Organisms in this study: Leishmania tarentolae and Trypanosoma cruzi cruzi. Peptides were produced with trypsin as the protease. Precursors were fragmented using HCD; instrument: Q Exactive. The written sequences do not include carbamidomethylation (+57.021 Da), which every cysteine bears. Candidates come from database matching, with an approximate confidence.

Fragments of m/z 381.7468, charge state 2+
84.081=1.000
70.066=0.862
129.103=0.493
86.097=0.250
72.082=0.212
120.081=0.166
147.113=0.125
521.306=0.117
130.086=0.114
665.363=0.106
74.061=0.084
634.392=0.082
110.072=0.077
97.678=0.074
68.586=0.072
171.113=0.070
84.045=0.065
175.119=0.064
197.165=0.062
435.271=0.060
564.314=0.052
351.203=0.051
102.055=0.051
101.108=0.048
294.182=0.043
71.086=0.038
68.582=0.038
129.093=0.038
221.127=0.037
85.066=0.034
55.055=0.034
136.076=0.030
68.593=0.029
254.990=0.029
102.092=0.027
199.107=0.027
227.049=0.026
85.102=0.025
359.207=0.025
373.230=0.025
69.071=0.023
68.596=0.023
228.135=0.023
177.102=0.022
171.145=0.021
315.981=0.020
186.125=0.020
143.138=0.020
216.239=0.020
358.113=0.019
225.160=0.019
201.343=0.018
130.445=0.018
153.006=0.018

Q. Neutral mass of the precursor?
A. 761.479 Da, the result of (m/z minus 1.00728) times 2.

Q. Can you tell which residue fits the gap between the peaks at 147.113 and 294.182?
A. Gap: 147.069 | Match: phenylalanine (F) | Residue mass: 147.068

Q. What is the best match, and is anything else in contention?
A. {"KIGLGFK": "99%"}

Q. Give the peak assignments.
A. 84.081 imm(K-NH3) | 86.097 imm(L/I) | 101.108 a1 | 120.081 imm(F) | 129.103 y1-H2O | 130.086 y1-NH3 | 147.113 y1 | 225.160 b2-NH3 | 228.135 internal GLG | 294.182 y2 | 351.203 y3 | 373.230 parent-NH3(2+) | 521.306 y5 | 634.392 y6

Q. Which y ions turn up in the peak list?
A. y1, y2, y3, y5 and y6.

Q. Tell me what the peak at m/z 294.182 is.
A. Ion: y2. m/z: 294.182. Corresponds to the last 2 residues (FK), charge 1+.

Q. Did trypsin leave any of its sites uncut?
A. It contains 1, located after K1.